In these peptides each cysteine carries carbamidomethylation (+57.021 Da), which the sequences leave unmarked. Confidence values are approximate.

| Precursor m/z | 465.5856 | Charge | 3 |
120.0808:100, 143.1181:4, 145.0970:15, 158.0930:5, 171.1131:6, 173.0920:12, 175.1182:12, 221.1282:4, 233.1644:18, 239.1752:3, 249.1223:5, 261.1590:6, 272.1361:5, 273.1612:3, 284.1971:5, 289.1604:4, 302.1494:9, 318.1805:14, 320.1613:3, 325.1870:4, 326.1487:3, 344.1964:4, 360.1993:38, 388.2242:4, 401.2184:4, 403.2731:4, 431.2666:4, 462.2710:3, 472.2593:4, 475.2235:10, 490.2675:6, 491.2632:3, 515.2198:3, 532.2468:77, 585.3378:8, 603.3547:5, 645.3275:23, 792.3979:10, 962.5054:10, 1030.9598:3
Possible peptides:
#1 ATFIGLFLGDANR 99%
Monoisotopic mass: 1393.7354 Da
Intensity explained: 92%
Cleavages seen: 11 of 12
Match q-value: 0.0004
Measured neutral mass: 1393.735 Da
Residues whose order the peaks leave open: A1-T2
Fragment matches:
  175.1182 y1
  289.1604 y2
  360.1993 y3
  475.2235 y4
  532.2468 y5
  645.3275 y6
  792.3979 y7
  962.5054 y9
  173.0920 b2
  320.1613 b3
  490.2675 b5
  603.3547 b6
  158.0930 y1-NH3
  272.1361 y2-NH3
  515.2198 y5-NH3
  302.1494 b3-H2O
  472.2593 b5-H2O
  585.3378 b6-H2O
  145.0970 a2
  462.2710 a5
  143.1181 int. IG-CO
  171.1131 int. IG
  221.1282 int. TF-CO
  233.1644 int. FI-CO
  249.1223 int. TF
  261.1590 int. FI
  284.1971 int. IGL
  318.1805 int. FIG
  431.2666 int. FIGL
  120.0808 immonium F

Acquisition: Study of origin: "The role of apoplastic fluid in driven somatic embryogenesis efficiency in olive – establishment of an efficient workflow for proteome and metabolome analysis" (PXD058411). Sample species: Olea europaea subsp. europaea. Conditioned medium centrifuged, filtered (0.45/0.22 µm), lyophilized, TCA/acetone precipitated (or loaded directly), S-Trap trypsin digestion, C18 StageTip cleanup; nanoLC on 50 cm C18, 90 min gradient, Orbitrap Exploris 240 positive DDA top20 HCD. Protease for the digest: trypsin. Tandem mass spectra were obtained on Orbitrap Exploris 240.